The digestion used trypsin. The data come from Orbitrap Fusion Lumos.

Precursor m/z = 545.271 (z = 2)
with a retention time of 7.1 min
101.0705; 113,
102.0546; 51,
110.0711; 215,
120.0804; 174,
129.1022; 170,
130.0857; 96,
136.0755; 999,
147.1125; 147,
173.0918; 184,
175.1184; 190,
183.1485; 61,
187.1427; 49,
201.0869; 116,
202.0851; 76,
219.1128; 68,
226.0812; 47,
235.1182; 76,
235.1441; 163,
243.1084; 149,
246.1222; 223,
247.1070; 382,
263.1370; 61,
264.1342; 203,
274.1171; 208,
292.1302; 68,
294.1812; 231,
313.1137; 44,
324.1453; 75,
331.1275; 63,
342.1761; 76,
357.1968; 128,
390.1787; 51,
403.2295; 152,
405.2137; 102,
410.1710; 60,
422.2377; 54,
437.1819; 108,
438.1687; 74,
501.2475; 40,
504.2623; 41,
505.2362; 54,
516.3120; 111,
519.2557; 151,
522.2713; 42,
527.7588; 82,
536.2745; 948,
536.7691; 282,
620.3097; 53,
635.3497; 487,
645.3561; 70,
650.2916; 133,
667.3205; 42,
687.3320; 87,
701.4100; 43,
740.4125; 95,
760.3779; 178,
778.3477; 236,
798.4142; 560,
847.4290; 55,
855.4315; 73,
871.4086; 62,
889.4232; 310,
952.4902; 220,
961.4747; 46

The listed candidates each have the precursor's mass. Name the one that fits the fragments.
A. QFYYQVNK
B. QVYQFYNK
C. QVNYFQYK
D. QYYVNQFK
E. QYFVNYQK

D, which is QYYVNQFK.

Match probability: 99%
Peak identities:
mz,ion
136.0755,immonium Y
536.2745,y4
798.4142,y6
635.3497,y5
778.3477,b6-18
294.1812,y2
274.1171,b2-18
264.1342,a2
120.0804,immonium F
129.1022,y1-18
235.1441,internal YV-28
519.2557,y4-17
243.1084,internal NQ
147.1125,y1
650.2916,b5-18
101.0705,a1
437.1819,b3-18
405.2137,y3-17
130.0857,y1-17
342.1761,internal VNQ
438.1687,b3-17
292.1302,b2
263.1370,internal YV
505.2362,internal YVNQ
422.2377,y3
390.1787,internal NQF
961.4747,y7